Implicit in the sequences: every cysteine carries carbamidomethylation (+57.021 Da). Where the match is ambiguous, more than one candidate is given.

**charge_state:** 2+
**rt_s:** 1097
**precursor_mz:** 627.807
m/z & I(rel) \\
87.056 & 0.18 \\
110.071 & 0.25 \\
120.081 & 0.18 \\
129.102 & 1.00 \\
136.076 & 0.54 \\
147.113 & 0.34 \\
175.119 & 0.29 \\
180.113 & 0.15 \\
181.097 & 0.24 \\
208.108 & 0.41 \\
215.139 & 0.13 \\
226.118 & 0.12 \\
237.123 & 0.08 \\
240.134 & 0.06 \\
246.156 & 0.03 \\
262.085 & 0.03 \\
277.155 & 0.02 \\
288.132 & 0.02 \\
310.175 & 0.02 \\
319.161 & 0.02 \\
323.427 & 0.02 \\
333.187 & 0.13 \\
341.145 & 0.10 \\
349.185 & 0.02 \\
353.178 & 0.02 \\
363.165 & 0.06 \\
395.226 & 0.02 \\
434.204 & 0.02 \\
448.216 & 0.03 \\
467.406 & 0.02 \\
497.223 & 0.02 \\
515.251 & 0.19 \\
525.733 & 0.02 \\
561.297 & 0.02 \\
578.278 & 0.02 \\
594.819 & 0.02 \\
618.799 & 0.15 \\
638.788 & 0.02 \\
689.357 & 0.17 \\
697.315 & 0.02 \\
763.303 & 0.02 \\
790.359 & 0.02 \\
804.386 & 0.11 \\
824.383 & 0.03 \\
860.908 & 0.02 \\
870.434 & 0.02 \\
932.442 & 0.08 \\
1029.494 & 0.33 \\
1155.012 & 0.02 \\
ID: QPPGADQLDSAR
Reliability: 0.99
Modifications: none; Elemental formula: C51H83N17O20; Calculated monoisotopic mass: 1253.6000 Da; Intensity explained: 38%; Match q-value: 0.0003; Measured neutral mass: 1253.599 Da; Order taken from the database: Q1-P2, G4-A5
Marked peaks:
  175.119 y1
  246.156 y2
  333.187 y3
  448.216 y4
  561.297 y5
  689.357 y6
  804.386 y7
  932.442 y9
  1029.494 y10
  515.251 y10^2
  226.118 b2
  208.108 b2-18
  363.165 b4-17
  434.204 b5-17
  618.799 prec-18^2
  341.145 internal PGAD

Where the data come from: Proteolysis was carried out with trypsin. Spectra from Q Exactive HF.